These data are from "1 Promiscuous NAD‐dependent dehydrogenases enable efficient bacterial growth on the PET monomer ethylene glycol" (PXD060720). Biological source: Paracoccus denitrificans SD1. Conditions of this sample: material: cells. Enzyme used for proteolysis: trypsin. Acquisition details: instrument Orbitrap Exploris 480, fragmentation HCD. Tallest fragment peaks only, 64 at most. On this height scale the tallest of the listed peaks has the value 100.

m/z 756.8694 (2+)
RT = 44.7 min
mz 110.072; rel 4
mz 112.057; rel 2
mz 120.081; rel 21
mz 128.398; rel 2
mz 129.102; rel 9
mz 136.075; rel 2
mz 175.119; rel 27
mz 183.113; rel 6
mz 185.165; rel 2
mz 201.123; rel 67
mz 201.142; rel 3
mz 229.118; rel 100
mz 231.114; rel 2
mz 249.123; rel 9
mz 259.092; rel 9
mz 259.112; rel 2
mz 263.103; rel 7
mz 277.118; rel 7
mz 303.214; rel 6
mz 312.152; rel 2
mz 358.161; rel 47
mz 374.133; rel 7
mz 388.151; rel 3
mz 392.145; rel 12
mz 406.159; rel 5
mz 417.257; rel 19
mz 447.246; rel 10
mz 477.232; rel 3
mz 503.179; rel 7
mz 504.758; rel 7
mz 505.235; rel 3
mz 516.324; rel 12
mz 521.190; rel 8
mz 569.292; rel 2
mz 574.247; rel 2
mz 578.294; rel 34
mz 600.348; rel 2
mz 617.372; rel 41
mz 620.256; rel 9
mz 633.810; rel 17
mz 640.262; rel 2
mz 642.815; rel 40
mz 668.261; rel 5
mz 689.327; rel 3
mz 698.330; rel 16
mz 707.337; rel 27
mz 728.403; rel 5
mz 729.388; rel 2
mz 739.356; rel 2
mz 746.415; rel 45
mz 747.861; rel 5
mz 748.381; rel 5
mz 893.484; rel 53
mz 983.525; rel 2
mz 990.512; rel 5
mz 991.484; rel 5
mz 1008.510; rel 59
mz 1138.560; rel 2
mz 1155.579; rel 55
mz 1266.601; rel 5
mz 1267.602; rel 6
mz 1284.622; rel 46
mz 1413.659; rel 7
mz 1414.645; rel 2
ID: VEEFDFETVNKR
Confidence: 0.99
Mods: none
Precursor error: -0.9 ppm
Source protein: Ribonuclease E (rne, A1B6A5)
Protein positions: 25-36
Observed mass: 1511.724 Da
Matched peaks:
| m/z | ion |
|---|---|
| 229.118 | b_2 |
| 201.123 | a_2 |
| 1008.510 | y_8 |
| 1155.579 | y_9 |
| 893.484 | y_7 |
| 358.161 | b_3 |
| 1284.622 | y_10 |
| 746.415 | y_6 |
| 617.372 | y_5 |
| 642.815 | y_10²⁺ |
| 578.294 | y_9²⁺ |
| 175.119 | y_1 |
| 707.337 | y_11²⁺ |
| 120.081 | immonium F |
| 417.257 | y_3 |
| 633.810 | y_10-H2O²⁺ |
| 698.330 | y_11-H2O²⁺ |
| 392.145 | int EFD |
| 516.324 | y_4 |
| 447.246 | y_7²⁺ |
| 259.092 | int EE |
| 249.123 | int EF-CO |
| 620.256 | b_5 |
| 521.190 | int EEFD |
| 504.758 | y_8²⁺ |
| 374.133 | int EFD-H2O |
| 277.118 | int EF |
| 263.103 | int FD |
| 1413.659 | y_11 |
| 1267.602 | y_10-NH3 |
| 303.214 | y_2 |
| 747.861 | prec-H2O²⁺ |
| 991.484 | y_8-NH3 |
| 728.403 | y_6-H2O |
| 406.159 | int EEF |
| 1266.601 | y_10-H2O |
| 477.232 | int FETV |
| 388.151 | int EEF-H2O |
| 1138.560 | y_9-NH3 |
| 600.348 | y_5-NH3 |
| 729.388 | y_6-NH3 |
| 569.292 | y_9-H2O²⁺ |